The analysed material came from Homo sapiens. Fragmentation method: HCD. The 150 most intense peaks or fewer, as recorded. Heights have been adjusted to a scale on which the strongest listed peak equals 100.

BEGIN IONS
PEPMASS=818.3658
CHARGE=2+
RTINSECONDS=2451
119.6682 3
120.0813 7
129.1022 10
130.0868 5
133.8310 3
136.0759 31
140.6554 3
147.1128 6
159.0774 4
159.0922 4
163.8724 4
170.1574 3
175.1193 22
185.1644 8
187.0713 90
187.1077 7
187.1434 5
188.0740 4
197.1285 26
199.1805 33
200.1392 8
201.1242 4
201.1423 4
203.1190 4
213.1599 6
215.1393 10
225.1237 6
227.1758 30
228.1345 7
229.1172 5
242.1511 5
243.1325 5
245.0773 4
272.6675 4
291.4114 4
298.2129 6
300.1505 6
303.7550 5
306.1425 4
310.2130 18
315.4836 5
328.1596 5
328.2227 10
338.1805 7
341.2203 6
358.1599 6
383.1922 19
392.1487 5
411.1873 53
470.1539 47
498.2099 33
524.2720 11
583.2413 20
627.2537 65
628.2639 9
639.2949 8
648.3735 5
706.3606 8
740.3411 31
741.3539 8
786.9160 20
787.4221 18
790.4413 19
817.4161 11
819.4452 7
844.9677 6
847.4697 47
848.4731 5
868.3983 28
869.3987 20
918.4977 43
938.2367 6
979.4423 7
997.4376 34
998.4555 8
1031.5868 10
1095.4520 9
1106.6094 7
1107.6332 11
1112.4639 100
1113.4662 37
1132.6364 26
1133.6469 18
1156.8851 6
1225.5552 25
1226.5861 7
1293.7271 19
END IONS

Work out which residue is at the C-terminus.
Arginine, i.e. R.

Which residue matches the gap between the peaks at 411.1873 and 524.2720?
Difference 113.0847, in line with leucine or isoleucine (L/I) (residue mass 113.0841).

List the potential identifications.
[Gln->pyro-Glu]-QIGEIDEQIEC[Carbamidomethyl]YR
Confidence: 0.99

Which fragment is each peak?
136.0759 imm Y, 159.0774 internal-GE-CO, 175.1193 y1, 187.0713 internal-GE, 188.0740 internal-GE isotope, 197.1285 a2, 201.1242 internal-ID-CO, 215.1393 internal-EI-CO, 225.1237 b2, 229.1172 internal-ID, 242.1511 internal-QI, 243.1325 internal-EI, 245.0773 internal-DE, 338.1805 y2, 358.1599 internal-EID, 383.1922 a4, 411.1873 b4, 498.2099 y3, 524.2720 b5, 627.2537 y4, 639.2949 b6, 740.3411 y5, 868.3983 y6, 869.3987 y6 isotope, 979.4423 y7-H2O, 997.4376 y7, 1095.4520 y8-NH3, 1112.4639 y8, 1113.4662 y8 isotope, 1225.5552 y9

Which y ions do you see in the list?
y1, y2, y3, y4, y5, y6, y7, y8 and y9.

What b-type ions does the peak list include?
b2, b4, b5 and b6.

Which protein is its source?
Zinc finger protein 830 (ZNF830, Q96NB3), residues 304 to 316.

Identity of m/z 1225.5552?
The signal at m/z 1225.5552 is annotated y9: the last 9 residues (IDEQIECYR), charge 1+.